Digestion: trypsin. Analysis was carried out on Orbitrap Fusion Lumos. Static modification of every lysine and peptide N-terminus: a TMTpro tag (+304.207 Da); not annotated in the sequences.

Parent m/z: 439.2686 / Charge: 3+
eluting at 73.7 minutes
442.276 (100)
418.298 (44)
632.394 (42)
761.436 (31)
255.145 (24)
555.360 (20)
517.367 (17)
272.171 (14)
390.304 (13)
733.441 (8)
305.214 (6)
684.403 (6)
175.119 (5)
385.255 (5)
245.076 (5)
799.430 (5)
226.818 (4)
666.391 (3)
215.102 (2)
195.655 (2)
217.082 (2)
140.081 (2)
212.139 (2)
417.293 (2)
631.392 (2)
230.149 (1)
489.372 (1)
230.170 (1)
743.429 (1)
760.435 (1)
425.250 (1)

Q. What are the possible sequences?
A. IVDEIGLPR
ID confidence: 99%

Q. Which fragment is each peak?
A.
mz,ion
175.12,y1 +R
272.17,y2 +P
385.26,y3 +L
442.28,y4 +G
555.36,y5 +I
684.40,y6 +E
799.43,y7 +D
418.30,b1 +I
517.37,b2 +V
632.39,b3 +D
761.44,b4 +E
255.15,y2-NH3
425.25,y4-NH3
666.39,y6-H2O
743.43,b4-H2O
390.30,a1
489.37,a2
733.44,a4
215.10,internal VD
217.08,internal DE-CO
245.08,internal DE
305.21,tag ion

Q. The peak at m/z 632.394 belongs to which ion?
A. The peak at m/z 632.394 belongs to b3, i.e. the first 3 residues (IVD), charge 1+.

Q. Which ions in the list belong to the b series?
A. b1, b2, b3 and b4.